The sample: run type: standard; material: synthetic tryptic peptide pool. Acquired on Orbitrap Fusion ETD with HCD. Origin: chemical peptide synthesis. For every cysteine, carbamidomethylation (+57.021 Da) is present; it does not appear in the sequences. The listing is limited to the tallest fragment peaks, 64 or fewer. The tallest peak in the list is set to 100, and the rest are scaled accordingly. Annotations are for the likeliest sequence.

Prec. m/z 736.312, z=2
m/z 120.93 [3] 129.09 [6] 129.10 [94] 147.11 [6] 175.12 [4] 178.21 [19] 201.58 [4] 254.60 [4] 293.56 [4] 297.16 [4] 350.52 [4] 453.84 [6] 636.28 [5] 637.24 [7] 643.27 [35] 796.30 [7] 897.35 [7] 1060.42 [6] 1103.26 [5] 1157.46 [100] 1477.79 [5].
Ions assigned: y9 (1157.46), y1-H2O (129.10), y10(2+) (643.27), y7 (897.35), y6 (796.30), int PYTCD (637.24), y8 (1060.42), y1 (147.11), y5 (636.28), b3-H2O (297.16)
Sequence: GEKPYTCDVCDK
Confidence: very high
Lower-ranked matches: none close
Modifications: only the fixed ones | Chemical formula: C60H94N16O23S2 | Monoisotopic mass: 1470.6119 Da | Intensity explained: 81% | Backbone bonds with an ion: 7 of 11 | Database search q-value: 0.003 | Precursor neutral mass: 1470.609 Da | Stretches of unproven order: G1-E2, D8-D11